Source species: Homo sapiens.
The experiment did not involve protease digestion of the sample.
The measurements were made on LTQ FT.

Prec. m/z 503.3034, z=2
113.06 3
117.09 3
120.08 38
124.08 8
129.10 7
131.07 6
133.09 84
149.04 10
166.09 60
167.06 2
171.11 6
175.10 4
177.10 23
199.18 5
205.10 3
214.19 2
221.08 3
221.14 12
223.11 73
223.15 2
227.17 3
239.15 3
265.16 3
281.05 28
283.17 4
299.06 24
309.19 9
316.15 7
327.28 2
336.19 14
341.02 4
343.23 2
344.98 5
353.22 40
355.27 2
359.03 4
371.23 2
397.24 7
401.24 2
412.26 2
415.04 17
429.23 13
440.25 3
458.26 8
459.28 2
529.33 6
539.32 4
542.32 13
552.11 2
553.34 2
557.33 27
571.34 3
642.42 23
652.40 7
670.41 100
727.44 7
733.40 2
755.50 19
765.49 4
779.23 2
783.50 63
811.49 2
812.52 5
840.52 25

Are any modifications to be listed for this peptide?
Negative.

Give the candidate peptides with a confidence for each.
KITDVIIGF (almost certain)

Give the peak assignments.
120.08 imm F
166.09 y1
171.11 IG internal
199.18 II-CO internal
205.10 y2-H2O
214.19 a2
223.11 y2
227.17 II internal
316.15 TDV internal
336.19 y3
343.23 b3
429.23 ITDV internal
440.25 b4-H2O
458.26 b4
529.33 a5
539.32 b5-H2O
557.33 b5
642.42 a6
652.40 b6-H2O
670.41 b6
755.50 a7
765.49 b7-H2O
783.50 b7
812.52 a8
840.52 b8

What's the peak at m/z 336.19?
At m/z 336.19: y3, corresponding to the last 3 residues (IGF), charge 1+.

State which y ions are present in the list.
y1, y2 and y3.